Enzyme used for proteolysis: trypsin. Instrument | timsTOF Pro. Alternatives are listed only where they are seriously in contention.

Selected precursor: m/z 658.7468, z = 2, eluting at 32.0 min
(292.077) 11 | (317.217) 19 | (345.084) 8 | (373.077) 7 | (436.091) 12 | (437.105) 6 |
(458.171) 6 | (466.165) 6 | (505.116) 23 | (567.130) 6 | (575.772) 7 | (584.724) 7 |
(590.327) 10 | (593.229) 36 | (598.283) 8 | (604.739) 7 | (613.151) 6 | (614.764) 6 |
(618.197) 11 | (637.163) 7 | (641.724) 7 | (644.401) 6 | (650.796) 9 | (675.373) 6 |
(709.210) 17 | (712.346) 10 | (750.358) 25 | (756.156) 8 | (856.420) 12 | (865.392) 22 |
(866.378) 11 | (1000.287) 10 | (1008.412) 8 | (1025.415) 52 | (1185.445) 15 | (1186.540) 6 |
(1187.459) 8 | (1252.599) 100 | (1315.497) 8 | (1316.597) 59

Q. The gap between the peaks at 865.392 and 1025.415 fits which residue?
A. The interval measures 160.023 and matches cysteine (C) with carbamidomethylation, residue mass 160.031.

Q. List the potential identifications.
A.
1) MC[+57.0215]C[+57.0215]DC[+57.0215]C[+57.0215]LLGK 99%

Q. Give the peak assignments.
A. 1025.415 (y8), 593.229 (y9^2), 750.358 (y6), 865.392 (y7), 317.217 (y3), 1185.445 (y9), 436.091 (internal C[+57.0215]C[+57.0215]D), 292.077 (b2), 590.327 (y5), 1000.287 (b7), 584.724 (y9-NH3^2), 567.130 (b4)

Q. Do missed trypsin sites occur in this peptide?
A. Missed sites: 0.

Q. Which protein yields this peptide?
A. Fibulin-1 (fbln1, A0A8D0D4E3, Sander lucioperca), residues 99 to 108.

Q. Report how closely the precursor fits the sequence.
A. Using the theoretical m/z of 658.7498, one obtains an error of -4.6 ppm.

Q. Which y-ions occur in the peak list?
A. y3, y5, y6, y7, y8 and y9.